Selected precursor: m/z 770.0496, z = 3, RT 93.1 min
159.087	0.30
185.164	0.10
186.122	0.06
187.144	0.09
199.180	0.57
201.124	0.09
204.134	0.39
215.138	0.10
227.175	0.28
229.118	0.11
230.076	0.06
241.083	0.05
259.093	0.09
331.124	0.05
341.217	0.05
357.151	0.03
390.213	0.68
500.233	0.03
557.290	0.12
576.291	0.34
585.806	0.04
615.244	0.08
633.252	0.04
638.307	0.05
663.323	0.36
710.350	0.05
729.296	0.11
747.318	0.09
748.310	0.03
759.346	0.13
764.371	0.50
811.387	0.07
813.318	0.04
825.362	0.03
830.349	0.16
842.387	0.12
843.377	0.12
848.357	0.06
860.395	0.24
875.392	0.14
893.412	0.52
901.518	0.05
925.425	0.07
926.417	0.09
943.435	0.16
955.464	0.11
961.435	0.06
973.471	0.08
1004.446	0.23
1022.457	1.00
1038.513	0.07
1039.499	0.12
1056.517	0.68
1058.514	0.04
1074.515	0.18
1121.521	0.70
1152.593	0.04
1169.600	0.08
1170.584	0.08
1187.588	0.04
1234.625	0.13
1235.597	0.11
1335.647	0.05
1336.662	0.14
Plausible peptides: {"LINDTSDTLTLVEQ(deam)TSWWGK": 0.99}
Modifications: deamidation on Q14
Precursor mass error: -0.0 ppm
Share of listed intensity explained: 79%
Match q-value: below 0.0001
From protein: Fruit body lectin homologue (tap1, Q50IV4)
Taxon: Sordaria macrospora
Precursor neutral mass: 2307.127 Da
Fragment ions: 186.122 (y2-H2O), 187.144 (internal TL-CO), 199.180 (a2), 201.124 (internal VE-CO), 204.134 (y2), 215.138 (internal TL), 227.175 (b2), 229.118 (internal VE), 230.076 (internal ND), 241.083 (internal EQ(deam)-H2O), 259.093 (internal EQ(deam)), 331.124 (internal NDT), 341.217 (b3), 390.213 (y3), 557.290 (b5), 576.291 (y4), 663.323 (y5), 759.346 (b7), 764.371 (y6), 842.387 (b8-H2O), 843.377 (b8-NH3), 860.395 (b8), 875.392 (y7-H2O), 893.412 (y7), 955.464 (b9-H2O), 973.471 (b9), 1004.446 (y8-H2O), 1022.457 (y8), 1056.517 (b10-H2O), 1074.515 (b10), 1121.521 (y9), 1169.600 (b11-H2O), 1170.584 (b11-NH3), 1234.625 (y10), 1335.647 (y11)

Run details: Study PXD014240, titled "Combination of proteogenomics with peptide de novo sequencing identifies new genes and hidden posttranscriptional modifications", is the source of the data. Sample from Sordaria macrospora. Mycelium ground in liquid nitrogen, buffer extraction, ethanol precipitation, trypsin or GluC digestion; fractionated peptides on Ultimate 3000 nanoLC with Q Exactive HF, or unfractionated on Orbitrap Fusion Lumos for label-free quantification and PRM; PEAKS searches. Proteins were digested with trypsin.